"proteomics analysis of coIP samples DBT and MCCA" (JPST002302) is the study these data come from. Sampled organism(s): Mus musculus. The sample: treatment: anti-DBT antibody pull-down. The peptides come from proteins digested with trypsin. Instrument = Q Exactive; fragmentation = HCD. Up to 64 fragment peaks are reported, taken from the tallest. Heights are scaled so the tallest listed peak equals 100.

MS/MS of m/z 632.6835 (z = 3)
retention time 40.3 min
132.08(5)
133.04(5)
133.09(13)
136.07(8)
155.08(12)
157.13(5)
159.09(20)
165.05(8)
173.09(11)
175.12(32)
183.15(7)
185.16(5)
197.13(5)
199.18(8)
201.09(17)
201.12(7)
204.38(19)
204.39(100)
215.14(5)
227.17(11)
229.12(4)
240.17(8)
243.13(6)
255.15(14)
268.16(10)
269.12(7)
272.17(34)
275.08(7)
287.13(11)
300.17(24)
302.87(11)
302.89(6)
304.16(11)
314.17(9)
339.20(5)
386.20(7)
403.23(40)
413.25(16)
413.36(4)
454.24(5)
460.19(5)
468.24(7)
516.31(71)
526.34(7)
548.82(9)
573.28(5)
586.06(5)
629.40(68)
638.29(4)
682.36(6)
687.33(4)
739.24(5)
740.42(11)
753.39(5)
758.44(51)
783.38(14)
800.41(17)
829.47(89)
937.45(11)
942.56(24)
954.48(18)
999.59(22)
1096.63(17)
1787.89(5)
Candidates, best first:
#1 WLLLC(+57.02)NPGLAEIIVER 99%
PTMs: carbamidomethylation on C5; Molecular formula: C87H142N22O23S; Calculated monoisotopic mass: 1895.0339 Da; Intensity explained: 74%; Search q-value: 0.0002; Protein match: Glycogen phosphorylase, brain form (Pygb, Q8CI94); Protein's organism: Mus musculus
Labelled peaks:
* 133.04 = imm(C(cam))
* 155.08 = internal PG
* 159.09 = imm(W)
* 173.09 = internal AE-CO
* 175.12 = y1
* 199.18 = internal LL-CO
* 201.09 = internal AE
* 201.12 = internal VE-CO
* 215.14 = internal EI-CO
* 227.17 = internal LL
* 229.12 = internal VE
* 243.13 = internal EI
* 268.16 = internal PGL
* 269.12 = internal NPG
* 272.17 = a2
* 275.08 = internal C(+57.02)N
* 287.13 = y2-NH3
* 300.17 = b2
* 304.16 = y2
* 314.17 = internal LAE
* 339.20 = internal PGLA
* 386.20 = y3-NH3
* 403.23 = y3
* 413.25 = b3
* 468.24 = internal PGLAE
* 516.31 = y4
* 526.34 = b4
* 548.82 = y10++
* 629.40 = y5
* 740.42 = y6-H2O
* 758.44 = y6
* 783.38 = b6-NH3
* 800.41 = b6
* 829.47 = y7
* 937.45 = b8-NH3
* 942.56 = y8
* 954.48 = b8
* 999.59 = y9
* 1096.63 = y10